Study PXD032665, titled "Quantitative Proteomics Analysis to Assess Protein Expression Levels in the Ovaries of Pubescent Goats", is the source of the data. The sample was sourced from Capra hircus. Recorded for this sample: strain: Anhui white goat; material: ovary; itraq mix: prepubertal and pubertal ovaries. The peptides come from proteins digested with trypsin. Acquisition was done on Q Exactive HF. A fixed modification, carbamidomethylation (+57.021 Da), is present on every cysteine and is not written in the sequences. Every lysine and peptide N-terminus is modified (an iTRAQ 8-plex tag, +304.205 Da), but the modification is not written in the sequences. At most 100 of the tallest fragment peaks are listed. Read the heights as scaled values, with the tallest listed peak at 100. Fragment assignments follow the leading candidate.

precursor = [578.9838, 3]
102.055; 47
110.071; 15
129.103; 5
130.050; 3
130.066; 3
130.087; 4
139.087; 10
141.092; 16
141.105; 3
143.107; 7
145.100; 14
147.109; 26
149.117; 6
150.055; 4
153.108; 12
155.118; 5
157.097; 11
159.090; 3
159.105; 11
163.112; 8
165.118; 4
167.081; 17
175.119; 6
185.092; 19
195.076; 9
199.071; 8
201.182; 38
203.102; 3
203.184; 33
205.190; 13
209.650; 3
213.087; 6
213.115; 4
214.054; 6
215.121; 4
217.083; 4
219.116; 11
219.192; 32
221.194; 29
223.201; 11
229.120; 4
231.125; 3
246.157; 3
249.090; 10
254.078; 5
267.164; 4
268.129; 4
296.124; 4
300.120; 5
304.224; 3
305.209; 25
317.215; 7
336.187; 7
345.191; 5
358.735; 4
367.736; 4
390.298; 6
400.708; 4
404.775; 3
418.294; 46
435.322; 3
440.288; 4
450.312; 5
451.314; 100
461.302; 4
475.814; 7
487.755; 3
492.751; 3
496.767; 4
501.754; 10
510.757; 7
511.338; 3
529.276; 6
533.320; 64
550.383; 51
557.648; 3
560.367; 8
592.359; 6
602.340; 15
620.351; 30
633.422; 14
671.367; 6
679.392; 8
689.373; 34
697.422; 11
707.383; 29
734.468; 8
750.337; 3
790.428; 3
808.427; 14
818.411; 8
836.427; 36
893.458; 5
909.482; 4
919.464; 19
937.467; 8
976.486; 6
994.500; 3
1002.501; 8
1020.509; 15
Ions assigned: 451.314 (y1 +K), 550.383 (y2 +V), 697.422 (y3 +M[+15.9949]), 418.294 (b1 +L), 533.320 (b2 +D), 620.351 (b3 +S), 707.383 (b4 +S), 836.427 (b5 +E), 937.467 (b6 +T), 633.422 (y3-CH4SO), 734.468 (y4-CH4SO), 602.340 (b3-H2O), 689.373 (b4-H2O), 818.411 (b5-H2O), 919.464 (b6-H2O), 1020.509 (b7-H2O), 390.298 (a1), 592.359 (a3), 679.392 (a4), 808.427 (a5), 909.482 (a6), 557.648 (parent-CH4SO+++), 102.055 (Imm-E), 305.209 (intact tag)
Best hit: LDSSETTM[+15.9949]VK (near certain, 99%)
Modifications: oxidation on M8
Backbone bonds with an ion: 9 of 9
Precursor neutral mass: 1733.930 Da
Order taken from the database: none